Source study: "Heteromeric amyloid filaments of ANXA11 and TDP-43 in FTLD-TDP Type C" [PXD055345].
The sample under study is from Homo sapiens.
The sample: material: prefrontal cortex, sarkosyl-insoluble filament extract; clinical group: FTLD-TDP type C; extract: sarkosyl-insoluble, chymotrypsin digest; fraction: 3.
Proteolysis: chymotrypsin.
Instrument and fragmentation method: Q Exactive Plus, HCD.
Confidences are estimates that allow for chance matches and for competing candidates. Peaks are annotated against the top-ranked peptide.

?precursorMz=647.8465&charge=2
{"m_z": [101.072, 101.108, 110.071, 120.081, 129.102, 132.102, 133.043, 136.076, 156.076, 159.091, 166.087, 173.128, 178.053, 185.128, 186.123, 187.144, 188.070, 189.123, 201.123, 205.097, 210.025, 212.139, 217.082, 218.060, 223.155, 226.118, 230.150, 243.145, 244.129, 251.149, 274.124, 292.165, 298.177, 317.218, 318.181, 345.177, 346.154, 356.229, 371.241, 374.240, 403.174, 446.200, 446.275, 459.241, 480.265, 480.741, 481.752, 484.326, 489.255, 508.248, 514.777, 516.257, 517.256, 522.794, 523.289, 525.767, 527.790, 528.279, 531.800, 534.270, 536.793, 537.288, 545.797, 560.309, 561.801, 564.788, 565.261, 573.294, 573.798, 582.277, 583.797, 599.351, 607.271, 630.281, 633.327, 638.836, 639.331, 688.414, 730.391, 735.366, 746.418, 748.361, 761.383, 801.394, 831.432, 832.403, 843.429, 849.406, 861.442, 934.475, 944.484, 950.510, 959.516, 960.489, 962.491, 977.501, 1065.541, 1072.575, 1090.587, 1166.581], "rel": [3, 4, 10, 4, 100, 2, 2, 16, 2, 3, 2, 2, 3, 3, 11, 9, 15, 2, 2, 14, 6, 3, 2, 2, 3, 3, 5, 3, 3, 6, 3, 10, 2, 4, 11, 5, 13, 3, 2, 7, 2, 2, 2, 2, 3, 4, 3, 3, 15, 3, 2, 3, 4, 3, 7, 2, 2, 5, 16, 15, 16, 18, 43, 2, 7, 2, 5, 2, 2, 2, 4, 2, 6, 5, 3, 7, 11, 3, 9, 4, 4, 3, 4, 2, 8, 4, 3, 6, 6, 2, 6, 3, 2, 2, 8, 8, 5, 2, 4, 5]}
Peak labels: y(1) at 205.10; y(2) at 318.18; y(3) at 446.28; y(5) at 688.41; y(7) at 950.51; y(8) at 1065.54; y(9) at 1166.58; y(9)++ at 583.80; b(2) at 230.15; b(3) at 345.18; b(5) at 607.27; b(6) at 735.37; b(7) at 849.41; b(8) at 977.50; b(8)++ at 489.26; b(9) at 1090.59; b(9)++ at 545.80; b(2)-H2O at 212.14; b(8)-NH3++ at 480.74; b(9)-H2O at 1072.58; b(9)-H2O++ at 536.79; b(9)-NH3++ at 537.29; a(1) at 101.11; parent-H2O++ at 638.84; parent-NH3++ at 639.33; internal NKI at 356.23; internal KNK at 371.24; internal KNKI at 484.33; F immonium at 120.08; W immonium at 159.09
Best match: KTDFDKNKIW - 99%
Molecular formula: C60H91N15O17
Intensity explained: 35%
Bonds covered: 8 of 9
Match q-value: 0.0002
Neutral mass: 1293.678 Da
Order not shown by the fragments: F4-D5